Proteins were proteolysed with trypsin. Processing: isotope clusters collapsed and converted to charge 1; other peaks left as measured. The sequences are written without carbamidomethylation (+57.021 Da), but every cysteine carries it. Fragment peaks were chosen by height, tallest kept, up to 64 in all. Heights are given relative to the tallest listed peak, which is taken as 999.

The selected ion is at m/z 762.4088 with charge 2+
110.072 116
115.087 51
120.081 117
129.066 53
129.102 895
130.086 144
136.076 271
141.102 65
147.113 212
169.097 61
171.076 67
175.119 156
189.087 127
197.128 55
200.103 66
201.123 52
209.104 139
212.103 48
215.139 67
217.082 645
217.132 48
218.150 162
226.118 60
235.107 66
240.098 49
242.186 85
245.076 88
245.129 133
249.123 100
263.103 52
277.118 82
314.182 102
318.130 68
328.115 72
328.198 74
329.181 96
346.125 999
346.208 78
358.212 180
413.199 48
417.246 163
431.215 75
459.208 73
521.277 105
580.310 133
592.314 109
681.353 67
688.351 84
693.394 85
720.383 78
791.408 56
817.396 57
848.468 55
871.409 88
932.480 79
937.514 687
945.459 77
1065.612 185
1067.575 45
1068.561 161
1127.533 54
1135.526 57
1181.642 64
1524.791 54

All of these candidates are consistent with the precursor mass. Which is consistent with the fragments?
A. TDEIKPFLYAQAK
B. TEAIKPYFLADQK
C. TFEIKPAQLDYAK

A; TDEIKPFLYAQAK. How many b and y ions does each candidate match? 11 for A, 1 for B and 3 for C.

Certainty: very strong
Assigned peaks: 120.08 (imm F), 129.10 (y1-H2O), 130.09 (y1-NH3), 136.08 (imm Y), 147.11 (y1), 189.09 (a2), 200.10 (int(AQ)), 201.12 (y2-NH3), 217.08 (b2), 217.13 (int(PF-CO)), 218.15 (y2), 235.11 (int(YA)), 242.19 (int(IK)), 245.08 (int(DE)), 245.13 (int(PF)), 318.13 (a3), 328.12 (b3-H2O), 328.20 (y3-H2O), 329.18 (y3-NH3), 346.13 (b3), 346.21 (y3), 358.21 (int(PFL)), 417.25 (y4), 431.22 (a4), 459.21 (b4), 521.28 (int(PFLY)), 580.31 (y5), 592.31 (int(PFLYA)), 693.39 (y6), 937.51 (y8), 1065.61 (y9)